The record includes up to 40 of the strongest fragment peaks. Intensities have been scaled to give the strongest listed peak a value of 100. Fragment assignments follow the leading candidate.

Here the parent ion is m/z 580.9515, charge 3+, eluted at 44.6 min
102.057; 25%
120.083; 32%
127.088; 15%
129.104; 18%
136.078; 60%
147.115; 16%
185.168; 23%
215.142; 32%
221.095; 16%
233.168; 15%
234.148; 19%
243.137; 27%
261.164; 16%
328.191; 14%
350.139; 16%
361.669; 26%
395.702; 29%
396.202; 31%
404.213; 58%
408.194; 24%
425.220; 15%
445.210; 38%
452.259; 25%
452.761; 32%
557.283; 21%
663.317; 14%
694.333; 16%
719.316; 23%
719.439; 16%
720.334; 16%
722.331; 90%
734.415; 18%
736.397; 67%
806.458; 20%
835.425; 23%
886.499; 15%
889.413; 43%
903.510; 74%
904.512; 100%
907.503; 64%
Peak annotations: immonium E (102.06), immonium F (120.08), y1-H2O (129.10), immonium Y (136.08), y1 (147.12), b2 (221.10), y2 (234.15), b3 (350.14), y7++ (445.21), y5 (663.32), y7 (889.41)
Proposed peptide: YGEIFIEPEYEHSK, probability 0.90
Modified residues: none
Chemical formula: C81H113N17O26
Theoretical neutral mass: 1739.8043 Da
Mass error: +16.3 ppm
Share of listed intensity explained: 24%
Bond coverage: 6 of 13
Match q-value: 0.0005
Protein match: Glycine--tRNA ligase alpha subunit (glyQ, A0AAW8R830)
Protein's organism: Carnobacterium divergens
Order not fixed by the main ion series: Y1-G2, I4-E7, P8-E9, Y10-H12

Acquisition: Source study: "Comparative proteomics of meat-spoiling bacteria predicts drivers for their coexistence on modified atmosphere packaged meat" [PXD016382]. Sample conditions: material: bacterial cells; medium: meat simulation medium; time: exponential growth phase. Protein cleavage by trypsin. The spectra come from Q Exactive HF-X, and fragmentation was by HCD.